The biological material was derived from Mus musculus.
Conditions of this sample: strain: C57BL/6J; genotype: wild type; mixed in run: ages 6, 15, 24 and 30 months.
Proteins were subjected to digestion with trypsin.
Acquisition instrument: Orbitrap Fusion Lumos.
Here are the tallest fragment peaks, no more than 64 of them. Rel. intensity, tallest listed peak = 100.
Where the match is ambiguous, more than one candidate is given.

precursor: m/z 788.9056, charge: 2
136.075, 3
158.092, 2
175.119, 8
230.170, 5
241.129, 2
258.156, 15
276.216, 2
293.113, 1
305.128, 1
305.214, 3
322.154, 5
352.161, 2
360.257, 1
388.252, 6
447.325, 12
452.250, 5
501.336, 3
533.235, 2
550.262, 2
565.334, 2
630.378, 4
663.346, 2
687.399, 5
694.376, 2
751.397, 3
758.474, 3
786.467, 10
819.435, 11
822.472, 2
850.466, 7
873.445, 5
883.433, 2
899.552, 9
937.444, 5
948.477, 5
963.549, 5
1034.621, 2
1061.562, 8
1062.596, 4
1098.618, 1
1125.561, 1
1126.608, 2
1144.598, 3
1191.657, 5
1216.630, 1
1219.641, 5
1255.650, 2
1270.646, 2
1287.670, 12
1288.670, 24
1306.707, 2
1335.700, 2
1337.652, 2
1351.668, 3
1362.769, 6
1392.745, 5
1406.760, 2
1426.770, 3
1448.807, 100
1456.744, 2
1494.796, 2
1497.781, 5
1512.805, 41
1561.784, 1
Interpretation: (tmtpro)-M(ox)IEGVLYEM(ox)R
Match probability: 90%
PTMs: a TMTpro tag on the N-terminus, oxidation on M1 and oxidation on M9; Elemental formula: C62[13C]7H114N14[15N]2O21S2; Precursor error: +0.3 ppm; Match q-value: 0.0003; Protein match: Myosin-binding protein C, fast-type (Mybpc2, Q5XKE0); Location: 698-707; Species: Mus musculus; Neutral mass: 1575.797 Da
Ion assignments: 136.075 (imm Y), 158.092 (y(1)-NH3), 175.119 (y(1)), 258.156 (y(2)-CH4SO), 305.128 (y(2)-NH3), 305.214 (intact tag), 322.154 (y(2)), 452.250 (b(1)), 501.336 (b(2)-CH4SO), 550.262 (y(4)-CH4SO), 565.334 (b(2)), 630.378 (b(3)-CH4SO), 663.346 (y(5)-CH4SO), 687.399 (b(4)-CH4SO), 694.376 (b(3)), 751.397 (b(4)), 786.467 (b(5)-CH4SO), 819.435 (y(7)-CH4SO), 822.472 (a(5)), 850.466 (b(5)), 883.433 (y(7)), 899.552 (b(6)-CH4SO), 948.477 (y(8)-CH4SO), 963.549 (b(6)), 1061.562 (y(9)-CH4SO), 1098.618 (a(7)), 1125.561 (y(9)), 1126.608 (b(7)), 1191.657 (b(8)-CH4SO), 1255.650 (b(8))